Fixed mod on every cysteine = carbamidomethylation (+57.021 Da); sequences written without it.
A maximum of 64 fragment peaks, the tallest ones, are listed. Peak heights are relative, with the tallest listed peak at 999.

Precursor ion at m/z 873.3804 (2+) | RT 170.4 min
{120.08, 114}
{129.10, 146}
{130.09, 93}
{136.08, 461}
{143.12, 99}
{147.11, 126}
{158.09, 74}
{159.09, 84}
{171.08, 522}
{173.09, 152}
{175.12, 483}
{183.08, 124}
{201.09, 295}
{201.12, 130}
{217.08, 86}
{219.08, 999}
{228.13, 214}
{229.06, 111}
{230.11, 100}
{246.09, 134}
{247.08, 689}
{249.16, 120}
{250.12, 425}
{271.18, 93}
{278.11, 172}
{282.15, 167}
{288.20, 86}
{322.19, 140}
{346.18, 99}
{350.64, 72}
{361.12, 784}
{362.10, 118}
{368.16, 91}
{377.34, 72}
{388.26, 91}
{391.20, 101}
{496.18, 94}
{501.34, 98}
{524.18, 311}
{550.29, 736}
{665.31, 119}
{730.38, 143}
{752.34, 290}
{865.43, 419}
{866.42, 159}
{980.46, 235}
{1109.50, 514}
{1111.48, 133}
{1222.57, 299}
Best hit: DMNYIEDISDMMLR
Probability correct: 99%
PTMs: none
Theoretical neutral mass: 1744.7470 Da
Intensity explained: 67%
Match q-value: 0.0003
Taxon: Proteus mirabilis
Measured neutral mass: 1744.746 Da
Interpreted peaks:
{120.08, 114} ?
{129.10, 146} ?
{130.09, 93} ?
{136.08, 461} imm Y
{143.12, 99} ?
{147.11, 126} ?
{158.09, 74} y1-NH3
{159.09, 84} ?
{171.08, 522} ?
{173.09, 152} ?
{175.12, 483} y1
{183.08, 124} ?
{201.09, 295} ?
{201.12, 130} IS internal
{217.08, 86} ?
{219.08, 999} a2
{228.13, 214} ?
{229.06, 111} b2-H2O
{230.11, 100} ?
{246.09, 134} MN internal
{247.08, 689} b2
{249.16, 120} ?
{250.12, 425} NY-CO internal
{271.18, 93} y2-NH3
{278.11, 172} NY internal
{282.15, 167} ?
{288.20, 86} y2
{322.19, 140} ?
{346.18, 99} ?
{350.64, 72} ?
{361.12, 784} b3
{362.10, 118} ?
{368.16, 91} ?
{377.34, 72} ?
{388.26, 91} ?
{391.20, 101} NYI internal
{496.18, 94} ?
{501.34, 98} ?
{524.18, 311} b4
{550.29, 736} y4
{665.31, 119} y5
{730.38, 143} ?
{752.34, 290} y6
{865.43, 419} y7
{866.42, 159} ?
{980.46, 235} y8
{1109.50, 514} y9
{1111.48, 133} ?
{1222.57, 299} y10

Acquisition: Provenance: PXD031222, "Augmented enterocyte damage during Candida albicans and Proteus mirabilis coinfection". Species listed for the study: Candida albicans and Proteus mirabilis HI4320. The study asks why coinfection of enterocytes with Candida albicans and Proteus mirabilis causes more host cell damage than either microbe alone. For proteomics, P. mirabilis was grown in plain cell culture medium (KBM) or in Candida-conditioned KBM (CCM) for 5 h. Bacterial pellets (proteome) and supernatants (secretome) were analysed to compare hemolysin HpmA abundance. Experimental condition: strain: HI4320; medium: KBM cell culture medium; treatment: none (unconditioned medium); time: 5 h. The proteins underwent trypsin digestion. Spectrometer: Q Exactive HF.